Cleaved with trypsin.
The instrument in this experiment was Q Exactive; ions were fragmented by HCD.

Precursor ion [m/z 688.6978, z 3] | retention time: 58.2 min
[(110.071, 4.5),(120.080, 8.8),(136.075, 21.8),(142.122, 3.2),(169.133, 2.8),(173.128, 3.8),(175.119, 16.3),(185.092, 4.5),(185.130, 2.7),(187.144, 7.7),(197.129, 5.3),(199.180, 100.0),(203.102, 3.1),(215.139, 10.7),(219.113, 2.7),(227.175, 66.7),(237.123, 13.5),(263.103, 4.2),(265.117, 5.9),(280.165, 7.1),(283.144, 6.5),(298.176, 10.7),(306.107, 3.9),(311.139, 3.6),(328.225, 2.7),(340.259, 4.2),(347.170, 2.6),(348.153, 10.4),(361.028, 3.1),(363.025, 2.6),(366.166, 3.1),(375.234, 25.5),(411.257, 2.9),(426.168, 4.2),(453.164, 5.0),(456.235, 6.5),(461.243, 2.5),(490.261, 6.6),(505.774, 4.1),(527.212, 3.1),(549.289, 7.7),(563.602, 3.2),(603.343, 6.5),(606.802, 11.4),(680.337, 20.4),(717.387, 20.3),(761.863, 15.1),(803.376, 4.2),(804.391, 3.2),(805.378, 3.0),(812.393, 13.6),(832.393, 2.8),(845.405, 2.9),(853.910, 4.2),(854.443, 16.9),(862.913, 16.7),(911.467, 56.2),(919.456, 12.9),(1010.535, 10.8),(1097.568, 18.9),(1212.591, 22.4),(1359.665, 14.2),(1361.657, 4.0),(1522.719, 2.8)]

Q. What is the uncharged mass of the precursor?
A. By the relation M = (m/z − 1.00728) × 3, M is 2063.072 Da.

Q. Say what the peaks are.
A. 175.119 is y1 +R, 375.234 is y3 +TV, 490.261 is y4 +D, 603.343 is y5 +L, 717.387 is y6 +N, 854.443 is y7 +H, 911.467 is y8 +G, 456.235 is y8^2+, 1010.535 is y9 +V, 505.774 is y9^2+, 1097.568 is y10 +S, 549.289 is y10^2+, 1212.591 is y11 +D, 606.802 is y11^2+, 1359.665 is y12 +F, 680.337 is y12^2+, 1522.719 is y13 +Y, 761.863 is y13^2+, 812.393 is y14^2+ +T, 862.913 is y15^2+ +T, 919.456 is y16^2+ +L, 227.175 is b2 +LL, 340.259 is b3 +L, 237.123 is y4-NH3^2+, 803.376 is y14-H2O^2+, 853.910 is y15-H2O^2+, 199.180 is a2, 185.092 is int TT-H2O, 187.144 is int LT-CO, 197.129 is int LT-H2O, 203.102 is int TT, 215.139 is int LT, 263.103 is int FD, 265.117 is int TY, 283.144 is int YF-CO, 311.139 is int YF, 328.225 is int LLT, 348.153 is int TTY-H2O, 366.166 is int TTY, 426.168 is int YFD, 527.212 is int TYFD, 110.071 is H immonium, 120.080 is F immonium, 136.075 is Y immonium

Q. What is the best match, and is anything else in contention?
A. LLLTTYFDSVGHNLDTVR - 99%

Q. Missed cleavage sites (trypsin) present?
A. No missed cleavages.